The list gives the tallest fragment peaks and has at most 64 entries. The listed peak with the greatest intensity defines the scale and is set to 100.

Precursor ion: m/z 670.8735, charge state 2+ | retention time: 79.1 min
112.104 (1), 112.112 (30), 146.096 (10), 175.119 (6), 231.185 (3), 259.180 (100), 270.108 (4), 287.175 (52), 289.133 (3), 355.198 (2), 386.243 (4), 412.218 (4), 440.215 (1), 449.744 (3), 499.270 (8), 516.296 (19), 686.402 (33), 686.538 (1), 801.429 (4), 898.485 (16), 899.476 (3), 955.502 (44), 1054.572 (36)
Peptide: [Delta:H(2)C(2)]-FLVGPDGIPIMR (more likely than not, 75%)
Precursor neutral mass: 1339.732 Da
Peak identities: a1 = 146.096, y1 = 175.119, a2 = 259.180, int. GPD = 270.108, b2 = 287.175, y2-NH3 = 289.133, b3 = 386.243, y8^2 = 449.744, y4-NH3 = 499.270, y4 = 516.296, y6 = 686.402, y7 = 801.429, y8 = 898.485, y9 = 955.502, y10 = 1054.572

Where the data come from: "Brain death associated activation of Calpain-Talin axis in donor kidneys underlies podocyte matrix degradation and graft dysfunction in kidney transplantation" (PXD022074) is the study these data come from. Organism: Homo sapiens. Conditions of this sample: run type: fraction series; material: kidney cortex biopsy, pooled; fraction: gel slice 20. The protein sample was treated with trypsin for digestion. Recorded on Q Exactive HF.